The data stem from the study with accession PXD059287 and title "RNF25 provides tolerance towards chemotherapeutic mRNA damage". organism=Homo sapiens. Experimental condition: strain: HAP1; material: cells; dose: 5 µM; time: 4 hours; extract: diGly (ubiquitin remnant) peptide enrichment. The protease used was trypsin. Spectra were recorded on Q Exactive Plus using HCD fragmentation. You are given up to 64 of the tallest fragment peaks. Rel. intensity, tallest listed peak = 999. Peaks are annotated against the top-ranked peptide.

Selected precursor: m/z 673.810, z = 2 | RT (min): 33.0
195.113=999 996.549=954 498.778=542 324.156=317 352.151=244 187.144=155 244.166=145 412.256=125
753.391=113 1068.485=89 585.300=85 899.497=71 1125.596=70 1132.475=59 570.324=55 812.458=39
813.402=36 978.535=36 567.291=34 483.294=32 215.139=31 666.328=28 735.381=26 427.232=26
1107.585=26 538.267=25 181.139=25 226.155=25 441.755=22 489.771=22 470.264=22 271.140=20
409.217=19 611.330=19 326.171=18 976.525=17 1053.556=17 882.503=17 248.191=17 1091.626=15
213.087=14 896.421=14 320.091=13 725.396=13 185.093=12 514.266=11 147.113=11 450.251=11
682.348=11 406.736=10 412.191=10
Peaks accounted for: 181.139 y1, 538.267 y4, 666.328 y5, 813.402 y6, 1132.475 y9, 215.139 b2, 1068.485 y9-CH4SO, 187.144 a2, 244.166 a3
First choice: TIGDM[Oxidation]FQNQDR[Label:13C(6)] (confidence 0.55)
Measured neutral mass: 1345.605 Da